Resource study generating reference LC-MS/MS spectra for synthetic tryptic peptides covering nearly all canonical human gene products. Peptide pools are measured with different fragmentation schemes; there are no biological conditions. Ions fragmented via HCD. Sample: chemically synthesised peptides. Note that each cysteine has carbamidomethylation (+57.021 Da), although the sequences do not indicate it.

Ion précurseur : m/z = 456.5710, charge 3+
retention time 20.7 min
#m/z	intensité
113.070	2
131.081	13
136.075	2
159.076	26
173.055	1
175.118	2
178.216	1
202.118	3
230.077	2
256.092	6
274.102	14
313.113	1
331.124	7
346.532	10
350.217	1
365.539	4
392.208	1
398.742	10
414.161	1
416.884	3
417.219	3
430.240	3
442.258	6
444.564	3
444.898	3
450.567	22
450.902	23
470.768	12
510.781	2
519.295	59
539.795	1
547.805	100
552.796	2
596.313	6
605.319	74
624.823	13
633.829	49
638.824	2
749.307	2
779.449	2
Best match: TGDGPGSPLRPASR
Confidence: very strong
Mods: none
Monoisotopic mass: 1366.6953 Da
Error: -3.0 ppm
Backbone bonds with an ion: 10 of 13
Precursor neutral mass: 1366.691 Da
Order not shown by the fragments: L9-R10, P11-S13
Matched peaks:
* 131.08 = a2
* 159.08 = b2
* 173.06 = internal-GD
* 175.12 = y1
* 230.08 = internal-GDG
* 256.09 = b3-18
* 274.10 = b3
* 313.11 = b4-18
* 331.12 = b4
* 350.22 = y6^2
* 365.54 = y11^3
* 398.74 = y7^2
* 430.24 = y4
* 442.26 = y8^2
* 450.57 = prec-18^3
* 450.90 = prec-18^3+i
* 470.77 = y9^2
* 510.78 = y10-17^2
* 519.30 = y10^2
* 547.81 = y11^2
* 596.31 = y12-18^2
* 605.32 = y12^2
* 624.82 = y13-18^2
* 633.83 = y13^2
* 779.45 = y7-17